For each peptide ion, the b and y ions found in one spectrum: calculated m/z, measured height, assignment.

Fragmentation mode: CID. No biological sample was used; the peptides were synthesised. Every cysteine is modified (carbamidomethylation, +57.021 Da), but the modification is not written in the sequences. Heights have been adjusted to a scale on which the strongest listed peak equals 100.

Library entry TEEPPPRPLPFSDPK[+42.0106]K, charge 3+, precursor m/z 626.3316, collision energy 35
231.10	12	b2+
360.14	11	b3+
414.27	5	y3+
430.73	7	y7++
509.27	3	b9++
535.80	1	y9++
613.85	6	y10++
616.33	5	y5+
662.37	1	y11++
710.90	11	y12++
732.36	5	b13++
759.43	100	y13++
763.40	2	y6+
823.95	54	y14++
860.45	4	y7+
865.94	2	b15++
888.47	3	y15++
1017.54	2	b9+

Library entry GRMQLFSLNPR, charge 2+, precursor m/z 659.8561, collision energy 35
214.13	13	b2+
272.17	28	y2+
293.67	4	y5++
345.17	8	b3+
386.21	15	y3+
410.71	2	b7++
423.75	1	y7++
467.25	1	b8++
473.23	7	b4+
499.30	14	y4+
524.27	6	b9++
553.29	5	y9++
572.80	3	b10++
586.31	68	b5+
631.35	28	y10++
733.40	98	y6+
820.41	15	b7+
846.48	51	y7+
933.50	34	b8+
974.54	30	y8+
1047.54	100	b9+
1105.58	54	y9+
1144.59	13	b10+

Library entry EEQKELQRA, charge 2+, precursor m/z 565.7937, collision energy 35
246.16	15	y2+
374.21	23	y3+
436.75	46	y7++
487.30	69	y4+
501.27	15	y8++
521.27	46	b8++
616.34	100	y5+
744.44	38	y6+
872.49	15	y7+

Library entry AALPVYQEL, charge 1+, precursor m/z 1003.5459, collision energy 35
389.20	2	y3+
452.29	3	b5+
552.27	9	y4+
615.35	14	b6+
743.41	21	b7+
748.39	100	y6+
861.47	22	y7+
872.45	46	b8+

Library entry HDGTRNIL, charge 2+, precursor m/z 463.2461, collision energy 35
245.19	1	y2+
253.09	62	b2+
284.14	2	b5++
310.11	2	b3+
341.16	22	b6++
397.70	83	b7++
411.16	3	b4+
515.33	4	y4+
567.26	4	b5+
616.38	6	y5+
673.40	100	y6+
681.31	2	b6+
788.43	80	y7+
794.39	3	b7+

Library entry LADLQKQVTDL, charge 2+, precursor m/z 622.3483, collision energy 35
185.13	1	b2+
247.13	13	y2+
300.16	10	b3+
348.18	15	y3+
399.23	2	b7++
413.24	8	b4+
447.24	5	y4+
448.76	7	b8++
472.77	2	y8++
499.29	9	b9++
530.29	5	y9++
541.30	19	b5+
556.80	100	b10++
565.81	10	y10++
575.30	8	y5+
669.39	8	b6+
703.40	19	y6+
797.45	14	b7+
831.46	19	y7+
896.52	54	b8+
944.54	5	y8+
997.57	35	b9+
1059.57	10	y9+
1112.59	4	b10+
1130.61	2	y10+

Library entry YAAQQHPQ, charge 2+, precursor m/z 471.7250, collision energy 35
147.08	2	y1+
235.11	52	b2+
244.13	11	y2+
306.14	9	b3+
350.16	3	b6++
354.67	34	y6++
381.19	21	y3+
434.20	16	b4+
509.25	30	y4+
562.26	6	b5+
637.31	18	y5+
699.32	14	b6+
708.34	100	y6+
779.38	15	y7+

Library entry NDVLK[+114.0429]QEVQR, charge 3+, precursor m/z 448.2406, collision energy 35
175.12	5	y1+
201.63	6	y3++
230.08	22	b2+
266.15	1	y4++
303.18	16	y2+
329.15	41	b3+
330.18	15	y5++
342.69	6	b5++
402.25	27	y3+
406.72	7	b6++
442.23	1	b4+
451.25	3	y6++
471.24	7	b7++
507.79	100	y7++
520.77	4	b8++
531.29	25	y4+
557.32	76	y8++
584.80	3	b9++
614.84	13	y9++
659.35	11	y5+
684.37	6	b5+
812.43	1	b6+

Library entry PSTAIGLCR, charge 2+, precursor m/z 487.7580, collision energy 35
175.12	3	y1+
185.09	10	b2+
286.14	7	b3+
309.67	5	y5++
335.15	9	y2+
345.19	1	y6++
357.18	25	b4+
395.72	6	y7++
448.23	13	y3+
470.26	95	b5+
505.26	100	y4+
527.28	3	b6+
618.34	54	y5+
640.37	2	b7+
689.38	26	y6+
790.42	44	y7+
800.40	3	b8+
877.46	17	y8+

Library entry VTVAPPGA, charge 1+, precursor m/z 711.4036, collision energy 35
244.13	9	y3+
341.18	100	y4+
412.22	11	y5+
468.28	6	b5+
511.29	2	y6+
565.33	1	b6+
622.36	4	b7+

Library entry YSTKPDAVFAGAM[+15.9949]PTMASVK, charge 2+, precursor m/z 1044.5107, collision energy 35
333.21	2	y3+
404.25	10	y4+
480.25	8	b4+
535.29	6	y5+
540.77	4	b10++
569.28	8	b11++
577.30	6	b5+
604.80	4	b12++
613.80	6	y12++
636.34	2	y6+
692.33	34	b6+
698.85	6	y14++
733.39	56	y7+
756.37	4	y15++
763.36	16	b7+
804.89	6	y16++
842.89	4	b16++
862.43	68	b8+
868.94	6	y17++
878.41	6	b17++
880.43	26	y8+
919.46	6	y18++
921.92	10	b18++
951.46	14	y9+
962.98	10	y19++
1008.49	46	y10+
1009.50	100	b9+
1079.52	32	y11+
1080.54	82	b10+
1137.56	10	b11+
1208.59	20	b12+
1226.59	74	y12+
1325.66	16	y13+
1355.63	24	b13+
1396.70	24	y14+
1511.72	6	y15+
1608.78	58	y16+
1684.77	4	b16+
1755.81	4	b17+

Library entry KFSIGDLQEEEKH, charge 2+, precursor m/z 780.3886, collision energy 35
276.17	4	b2+
284.17	4	y2+
363.20	2	b3+
413.21	6	y3+
476.29	6	b4+
533.31	2	b5+
542.26	7	y4+
542.75	3	y9++
599.29	5	y10++
642.81	18	y11++
648.34	29	b6+
671.30	7	y5+
702.85	5	b12++
716.34	54	y12++
761.42	9	b7+
799.36	3	y6+
889.48	10	b8+
912.44	32	y7+
1018.52	12	b9+
1027.47	7	y8+
1084.49	32	y9+
1147.56	19	b10+
1197.57	7	y10+
1276.61	35	b11+
1284.61	20	y11+
1404.70	100	b12+
1431.68	6	y12+

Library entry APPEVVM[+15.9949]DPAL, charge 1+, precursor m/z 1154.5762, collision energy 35
395.19	4	b4+
494.26	9	b5+
562.25	4	y5+
593.33	19	b6+
661.32	4	y6+
740.36	20	b7+
760.39	5	y7+
855.39	100	b8+
952.44	3	b9+
986.49	20	y9+
1023.48	24	b10+
1083.54	8	y10+